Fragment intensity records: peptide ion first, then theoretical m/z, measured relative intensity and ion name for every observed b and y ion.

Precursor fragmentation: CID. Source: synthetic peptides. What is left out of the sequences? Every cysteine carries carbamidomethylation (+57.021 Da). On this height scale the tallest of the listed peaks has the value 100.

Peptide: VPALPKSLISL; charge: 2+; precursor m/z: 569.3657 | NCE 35
197.128 6 b2
219.134 22 y2
268.166 8 b3
332.218 2 y3
379.245 4 y7++
381.250 35 b4
445.302 2 y4
460.302 6 b9++
478.302 2 b5
503.818 12 b10++
519.832 100 y10++
606.397 1 b6
660.429 1 y6
693.429 1 b7
757.482 95 y7
806.513 8 b8
870.566 9 y8
919.598 48 b9
941.603 22 y9
1006.630 5 b10
1038.656 3 y10

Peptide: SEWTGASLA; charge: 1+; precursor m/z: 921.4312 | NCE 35
403.161 2 b3
418.230 3 y5
504.209 3 b4
519.277 15 y6
632.267 25 b6
705.357 18 y7
719.299 27 b7
832.384 100 b8

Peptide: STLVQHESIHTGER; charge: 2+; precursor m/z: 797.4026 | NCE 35
302.171 7 b3
398.203 20 b7++
401.239 13 b4
462.231 20 y4
533.257 27 y9++
566.791 27 b10++
597.286 13 y10++
599.290 53 y5
617.315 7 b11++
646.821 33 y11++
666.357 40 b6
703.363 27 y12++
710.347 13 b13++
712.374 13 y6
753.887 13 y13++
882.432 13 b8
928.448 53 y8
995.516 27 b9
1065.507 100 y9
1132.575 20 b10
1193.566 47 y10
1419.686 13 b13

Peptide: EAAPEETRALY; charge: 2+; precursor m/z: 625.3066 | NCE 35
182.081 4 y1
201.087 2 b2
272.124 7 b3
295.165 6 y2
366.202 2 y3
478.228 7 b9++
489.748 100 y8++
498.219 1 b5
522.303 5 y4
525.267 28 y9++
534.770 48 b10++
752.394 6 y6
881.436 3 y7
884.411 2 b8
955.448 8 b9
978.489 42 y8
1049.526 5 y9
1068.532 9 b10

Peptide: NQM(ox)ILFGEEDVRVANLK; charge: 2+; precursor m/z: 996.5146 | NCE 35
374.240 12 y3
390.144 12 b3
445.277 7 y4
457.775 2 y8++
503.228 15 b4
522.296 1 y9++
544.345 8 y5
586.817 2 y10++
616.312 14 b5
688.862 2 y12++
700.446 28 y6
724.846 2 b12++
745.404 5 y13++
763.381 14 b6
774.380 3 b13++
799.515 100 y7
801.946 6 y14++
820.402 3 b7
866.920 8 b15++
875.464 23 y15++
914.542 24 y8
923.462 13 b16++
939.493 9 y16++
949.445 10 b8
1043.584 22 y9
1078.487 4 b9
1172.627 12 y10
1193.514 18 b10
1229.648 80 y11
1292.583 4 b11
1376.717 61 y12
1448.684 8 b12
1489.801 40 y13
1547.752 5 b13
1602.885 10 y14
1618.789 11 b14
1732.832 5 b15
1749.920 3 y15
1845.916 2 b16

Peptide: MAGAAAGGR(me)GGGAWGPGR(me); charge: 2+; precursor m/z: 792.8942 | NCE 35
246.156 2 y2
260.106 7 b3
331.143 9 b4
343.209 12 y3
379.192 4 b9++
400.230 23 y4
402.181 12 b5
436.214 4 b11++
464.725 5 b12++
473.218 11 b6
499.768 10 y10++
500.243 6 b13++
528.278 10 y11++
530.239 3 b7
556.789 7 y12++
586.310 22 y5
587.261 19 b8
592.308 12 y13++
593.283 6 b14++
621.793 5 b15++
627.826 12 y14++
657.347 17 y6
663.345 11 y15++
670.320 11 b16++
691.855 18 y16++
698.831 10 b17++
714.368 24 y7
727.374 15 y17++
757.377 46 b9
771.390 57 y8
814.399 5 b10
828.411 100 y9
871.420 10 b11
928.442 15 b12
998.528 2 y10
999.479 39 b13
1055.549 2 y11
1112.571 5 y12
1183.608 4 y13
1185.558 60 b14
1242.580 56 b15
1254.645 5 y14
1339.632 5 b16
1382.704 2 y16
1396.654 43 b17

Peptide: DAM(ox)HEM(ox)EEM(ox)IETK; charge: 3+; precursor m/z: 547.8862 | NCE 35
187.071 7 b2
248.160 27 y2
300.608 2 b5++
334.107 7 b3
374.125 20 b6++
377.203 12 y3
383.686 7 y6++
438.647 12 b7++
448.207 12 y7++
471.166 22 b4
490.287 100 y4
503.168 59 b8++
521.725 24 y8++
576.686 32 b9++
586.247 3 y9++
600.208 7 b5
637.323 47 y5
654.776 8 y10++
697.749 25 b11++
728.294 66 y11++
747.244 5 b6
748.273 20 b12++
766.365 12 y6
876.286 7 b7
895.408 12 y7
1005.329 2 b8
1152.364 2 b9

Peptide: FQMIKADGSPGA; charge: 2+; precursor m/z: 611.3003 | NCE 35
244.129 49 y3
276.134 31 b2
331.161 5 y4
360.199 2 b6++
388.183 6 y5
407.175 14 b3
408.217 4 y9++
417.713 4 b7++
446.223 4 b8++
473.737 4 y10++
489.739 8 b9++
503.210 10 y6
520.259 22 b4
537.766 8 y11++
538.266 18 b10++
566.776 71 b11++
574.247 10 y7
648.354 4 b5
702.342 28 y8
719.391 15 b6
815.426 27 y9
834.418 15 b7
891.439 7 b8
946.466 90 y10
978.471 100 b9
1074.525 4 y11
1075.524 2 b10

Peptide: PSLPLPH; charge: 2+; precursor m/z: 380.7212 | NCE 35
156.077 9 y1
185.092 22 b2
253.130 39 y2
288.679 8 y5++
298.176 30 b3
332.195 1 y6++
366.214 13 y3
395.229 2 b4
463.266 100 y4
508.313 10 b5
576.350 36 y5
605.366 6 b6
663.382 18 y6

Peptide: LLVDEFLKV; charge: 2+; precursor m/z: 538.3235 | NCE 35
227.175 33 b2
246.181 15 y2
326.244 6 b3
359.265 3 y3
425.239 4 y7++
441.271 4 b4
479.784 22 b8++
481.781 1 y8++
506.334 4 y4
570.313 5 b5
635.376 6 y5
717.382 7 b6
750.403 28 y6
830.466 45 b7
849.472 100 y7
958.561 18 b8
962.556 4 y8